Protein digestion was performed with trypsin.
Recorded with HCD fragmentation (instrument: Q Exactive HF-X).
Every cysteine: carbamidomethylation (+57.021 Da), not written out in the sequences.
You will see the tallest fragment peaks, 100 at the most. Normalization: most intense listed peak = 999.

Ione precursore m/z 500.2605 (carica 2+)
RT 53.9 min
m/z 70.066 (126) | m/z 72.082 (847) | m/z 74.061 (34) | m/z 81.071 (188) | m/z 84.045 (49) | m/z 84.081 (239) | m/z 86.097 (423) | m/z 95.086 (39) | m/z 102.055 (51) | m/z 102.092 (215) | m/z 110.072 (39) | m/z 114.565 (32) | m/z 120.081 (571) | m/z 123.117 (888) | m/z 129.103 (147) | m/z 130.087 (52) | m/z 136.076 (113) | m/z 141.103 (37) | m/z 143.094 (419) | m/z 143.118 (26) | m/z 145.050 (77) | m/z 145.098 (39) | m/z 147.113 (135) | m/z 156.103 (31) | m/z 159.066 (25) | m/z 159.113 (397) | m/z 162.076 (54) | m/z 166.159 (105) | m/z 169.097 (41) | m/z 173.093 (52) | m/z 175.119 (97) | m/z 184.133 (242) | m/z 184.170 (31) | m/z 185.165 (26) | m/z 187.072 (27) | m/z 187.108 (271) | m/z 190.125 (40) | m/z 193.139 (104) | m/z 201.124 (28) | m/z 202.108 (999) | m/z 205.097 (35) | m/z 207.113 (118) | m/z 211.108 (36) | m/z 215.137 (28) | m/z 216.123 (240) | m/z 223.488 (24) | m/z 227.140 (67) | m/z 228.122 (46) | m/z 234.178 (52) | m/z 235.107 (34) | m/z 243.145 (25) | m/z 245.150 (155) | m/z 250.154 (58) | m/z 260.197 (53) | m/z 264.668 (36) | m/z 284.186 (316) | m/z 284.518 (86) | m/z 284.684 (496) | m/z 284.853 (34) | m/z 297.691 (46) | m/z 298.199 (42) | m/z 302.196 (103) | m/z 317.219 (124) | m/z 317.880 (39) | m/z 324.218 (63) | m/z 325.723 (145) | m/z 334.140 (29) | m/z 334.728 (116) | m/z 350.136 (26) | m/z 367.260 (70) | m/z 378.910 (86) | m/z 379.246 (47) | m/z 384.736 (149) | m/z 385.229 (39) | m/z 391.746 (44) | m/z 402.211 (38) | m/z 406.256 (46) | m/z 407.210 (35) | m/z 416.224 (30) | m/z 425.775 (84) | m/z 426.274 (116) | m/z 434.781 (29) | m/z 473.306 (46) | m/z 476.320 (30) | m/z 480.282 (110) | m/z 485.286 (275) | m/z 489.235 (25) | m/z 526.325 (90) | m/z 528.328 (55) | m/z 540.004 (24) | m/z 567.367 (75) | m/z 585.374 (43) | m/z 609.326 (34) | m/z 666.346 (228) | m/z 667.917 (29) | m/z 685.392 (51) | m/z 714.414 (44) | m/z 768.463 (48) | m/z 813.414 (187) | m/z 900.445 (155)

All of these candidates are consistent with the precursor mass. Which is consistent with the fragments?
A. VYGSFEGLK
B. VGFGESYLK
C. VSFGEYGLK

C, peptide VSFGEYGLK. Matching b and y ions: 4 for A, 3 for B and 10 for C.

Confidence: confident, 99%
Fragment ions:
147.113: y1 +K
260.197: y2 +L
317.219: y3 +G
480.282: y4 +Y
609.326: y5 +E
666.346: y6 +G
813.414: y7 +F
407.210: y7++
900.445: y8 +S
187.108: b2 +VS
129.103: y1-H2O
130.087: y1-NH3
169.097: b2-H2O
159.113: a2
334.140: internal FGE
350.136: internal GEY
72.082: imm V
84.045: imm E-H2O
84.081: imm K-NH3
86.097: imm L/I
102.055: imm E
120.081: imm F
136.076: imm Y